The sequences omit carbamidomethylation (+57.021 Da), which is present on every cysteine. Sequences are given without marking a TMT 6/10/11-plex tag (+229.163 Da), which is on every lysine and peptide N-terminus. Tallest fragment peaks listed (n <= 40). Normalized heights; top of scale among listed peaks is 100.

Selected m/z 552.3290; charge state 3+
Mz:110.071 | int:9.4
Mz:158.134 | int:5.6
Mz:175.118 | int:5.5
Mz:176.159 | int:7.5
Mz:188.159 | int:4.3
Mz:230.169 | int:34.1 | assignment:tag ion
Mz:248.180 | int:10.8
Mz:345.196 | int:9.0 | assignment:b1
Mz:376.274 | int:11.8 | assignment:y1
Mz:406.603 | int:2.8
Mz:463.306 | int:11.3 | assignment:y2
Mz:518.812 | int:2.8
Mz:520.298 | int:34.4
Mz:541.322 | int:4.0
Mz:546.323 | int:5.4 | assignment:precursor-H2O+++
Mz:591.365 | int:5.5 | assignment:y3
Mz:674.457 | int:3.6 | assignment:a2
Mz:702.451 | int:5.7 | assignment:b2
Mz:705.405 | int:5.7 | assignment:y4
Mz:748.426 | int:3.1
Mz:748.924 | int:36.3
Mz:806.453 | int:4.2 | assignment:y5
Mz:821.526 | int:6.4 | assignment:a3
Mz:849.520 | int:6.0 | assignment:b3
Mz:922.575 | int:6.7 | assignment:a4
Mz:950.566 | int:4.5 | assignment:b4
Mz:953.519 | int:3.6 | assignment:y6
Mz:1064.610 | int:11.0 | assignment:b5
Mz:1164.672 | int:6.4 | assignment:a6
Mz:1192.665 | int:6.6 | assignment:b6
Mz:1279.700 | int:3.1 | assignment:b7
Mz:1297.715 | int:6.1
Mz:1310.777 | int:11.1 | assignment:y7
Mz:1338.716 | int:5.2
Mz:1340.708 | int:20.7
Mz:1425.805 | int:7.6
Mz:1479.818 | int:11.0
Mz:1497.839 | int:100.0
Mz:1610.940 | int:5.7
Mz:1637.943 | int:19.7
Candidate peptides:
#1 DKFTNQSK: 0.99
Modified residues: only the fixed ones; Chemical formula: C65[13C]12H126N15[15N]3O21; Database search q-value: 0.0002; Source protein: Eukaryotic translation initiation factor 3 subunit G (v1g171563, A7SKE9); Residues: 246-253; Taxon: Nematostella vectensis; Precursor neutral mass: 1653.965 Da; Order taken from the database: none

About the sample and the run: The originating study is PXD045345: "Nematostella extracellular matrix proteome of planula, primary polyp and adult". The material is from Nematostella vectensis. Sample details: material: decellularized mesoglea (extracellular matrix). The peptides result from digestion with trypsin. Note that the instrument was Q Exactive.